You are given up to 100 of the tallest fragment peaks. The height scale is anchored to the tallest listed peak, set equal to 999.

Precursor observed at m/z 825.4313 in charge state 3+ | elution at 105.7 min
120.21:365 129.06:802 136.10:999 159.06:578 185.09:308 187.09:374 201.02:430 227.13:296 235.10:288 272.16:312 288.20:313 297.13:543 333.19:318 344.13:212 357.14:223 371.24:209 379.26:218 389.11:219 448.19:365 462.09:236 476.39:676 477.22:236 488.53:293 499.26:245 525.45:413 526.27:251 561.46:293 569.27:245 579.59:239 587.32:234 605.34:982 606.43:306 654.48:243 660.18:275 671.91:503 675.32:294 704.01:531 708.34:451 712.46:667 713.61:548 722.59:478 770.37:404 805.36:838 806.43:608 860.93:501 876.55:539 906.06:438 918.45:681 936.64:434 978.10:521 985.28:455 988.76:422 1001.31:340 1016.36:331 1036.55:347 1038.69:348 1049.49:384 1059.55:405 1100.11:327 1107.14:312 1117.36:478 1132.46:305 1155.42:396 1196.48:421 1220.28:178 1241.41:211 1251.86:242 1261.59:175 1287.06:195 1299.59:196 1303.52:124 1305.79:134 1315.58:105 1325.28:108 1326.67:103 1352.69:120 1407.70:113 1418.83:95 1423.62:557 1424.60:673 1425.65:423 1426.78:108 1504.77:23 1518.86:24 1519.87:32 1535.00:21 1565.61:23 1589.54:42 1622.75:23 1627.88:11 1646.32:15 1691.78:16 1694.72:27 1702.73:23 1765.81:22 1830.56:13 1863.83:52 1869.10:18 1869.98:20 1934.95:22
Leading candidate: KLDDTIQHVYETLLSIPETMK [99%]
Molecular formula: C110H180N26O36S
Calculated monoisotopic mass: 2473.2774 Da
Precursor mass error: -2.2 ppm
Cleavages seen: 12 of 20
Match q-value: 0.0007
Protein: Sperm-associated antigen 5 (Spag5, Q7TME2)
Protein positions: 1132-1152
Protein's organism: Mus musculus
Measured neutral mass: 2473.272 Da
Order not shown by the fragments: K1-L2, D4-I6, Q7-H8, S15-I16, P17-E18, T19-K21
What each peak is: 129.06 (y1-H2O); 136.10 (imm(Y)); 344.13 (b6 2+); 357.14 (b3); 379.26 (y3); 448.19 (b11 3+); 476.39 (b8 2+); 587.32 (y5-H2O); 605.34 (y5); 606.43 (y5 iso1); 671.91 (b11 2+); 722.59 (b12 2+); 805.36 (y7); 918.45 (y8); 1059.55 (y18 2+); 1117.36 (y19 2+); 1132.46 (y10); 1261.59 (y11); 1407.70 (y12-NH3); 1424.60 (y12); 1425.65 (y12 iso1); 1869.98 (b16)

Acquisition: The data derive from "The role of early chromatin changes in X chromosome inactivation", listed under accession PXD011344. Sample source (organism): Mus musculus. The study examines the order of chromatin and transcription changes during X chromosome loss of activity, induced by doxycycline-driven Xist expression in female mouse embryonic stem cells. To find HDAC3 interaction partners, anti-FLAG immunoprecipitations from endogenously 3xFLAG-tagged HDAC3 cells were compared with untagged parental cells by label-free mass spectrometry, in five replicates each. The sample: strain: TX1072 female embryonic stem cell line or derived clone; material: embryonic stem cell nuclear extract; extract: anti-FLAG immunoprecipitation, on-bead digest. The enzyme used for digestion was trypsin. How were the spectra acquired? On Orbitrap Fusion, using HCD. Fragments were measured at unit resolution, so match them within 0.5 m/z.